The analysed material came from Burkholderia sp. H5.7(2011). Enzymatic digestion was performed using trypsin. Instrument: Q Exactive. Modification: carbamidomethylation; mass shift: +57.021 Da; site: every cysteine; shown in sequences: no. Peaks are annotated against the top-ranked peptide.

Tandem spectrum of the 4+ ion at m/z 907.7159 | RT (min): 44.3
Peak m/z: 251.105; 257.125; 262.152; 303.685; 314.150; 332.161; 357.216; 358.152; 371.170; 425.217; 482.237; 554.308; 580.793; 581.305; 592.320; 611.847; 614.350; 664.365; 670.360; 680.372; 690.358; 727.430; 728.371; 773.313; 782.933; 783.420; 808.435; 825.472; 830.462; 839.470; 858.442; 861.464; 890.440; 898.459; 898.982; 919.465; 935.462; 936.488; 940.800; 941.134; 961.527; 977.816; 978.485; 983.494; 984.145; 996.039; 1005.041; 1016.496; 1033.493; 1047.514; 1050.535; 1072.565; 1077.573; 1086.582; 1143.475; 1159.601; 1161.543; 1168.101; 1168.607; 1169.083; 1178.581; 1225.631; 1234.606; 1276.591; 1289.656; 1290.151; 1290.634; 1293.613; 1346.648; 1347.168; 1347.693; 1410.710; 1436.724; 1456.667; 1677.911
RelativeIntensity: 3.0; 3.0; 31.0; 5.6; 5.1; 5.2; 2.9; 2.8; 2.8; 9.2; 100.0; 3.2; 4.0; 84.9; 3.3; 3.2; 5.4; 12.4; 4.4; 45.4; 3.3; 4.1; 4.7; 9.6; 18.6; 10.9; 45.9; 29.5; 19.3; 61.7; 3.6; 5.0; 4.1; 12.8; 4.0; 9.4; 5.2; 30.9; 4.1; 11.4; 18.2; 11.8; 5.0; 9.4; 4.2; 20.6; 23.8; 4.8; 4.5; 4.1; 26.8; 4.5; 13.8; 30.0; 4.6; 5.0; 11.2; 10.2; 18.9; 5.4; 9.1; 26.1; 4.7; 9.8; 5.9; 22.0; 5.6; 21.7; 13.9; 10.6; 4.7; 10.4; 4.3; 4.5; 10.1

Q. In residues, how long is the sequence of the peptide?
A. A total of 32 residues.

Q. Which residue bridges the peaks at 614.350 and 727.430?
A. The gap is 113.080, which matches leucine or isoleucine (L/I), residue mass 113.084.

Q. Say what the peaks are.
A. y2+ +SR at 262.152; y3+ +Y at 425.217; y4+ +G at 482.237; y5+ +V at 581.305; y6+ +V at 680.372; y7+ +Q at 808.435; y8+ +Q at 936.488; y9+ +N at 1050.535; y10+ +Q at 1178.581; y11+ +D at 1293.613; y12+ +Y at 1456.667; b3+ +IKD at 357.216; b6+ +TGV at 614.350; b7+ +I at 727.430; b15++ at 782.933; b16+ +I at 1677.911; b16++ at 839.470; b18++ +PF at 961.527; b19++ +S at 1005.041; b19+++ at 670.360; b20++ +Y at 1086.582; b21++ +Y at 1168.101; b22++ +D at 1225.631; b23++ +Q at 1289.656; b24++ +N at 1346.648; b25++ +Q at 1410.710; b25+++ at 940.800; b26+++ +Q at 983.494; b27+++ +V at 1016.496; y8-NH3+ at 919.465; y9-NH3+ at 1033.493; y10-NH3+ at 1161.543; y10-H2O++ at 580.793; y11-NH3+ at 1276.591; b16-H2O++ at 830.462; b19-H2O++ at 996.039; b20-H2O++ at 1077.573; b21-NH3++ at 1159.601; SY internal at 251.105; QQ internal at 257.125; PFS-H2O internal at 314.150; PFS internal at 332.161; QNQ internal at 371.170; PFSYYD internal at 773.313; b25+++ 13C at 941.134; b21++ 13C at 1168.607

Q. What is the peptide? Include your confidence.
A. IKDTGVIALGHRESSIPFSYYDQNQQVVGYSR (near certain, 99%)

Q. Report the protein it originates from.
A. Amino acid ABC transporter substrate-binding protein (DPR02_23645, A0AAQ0FB33, Burkholderia cepacia), residues 34 to 65; it is shared, with other genes numbering 9.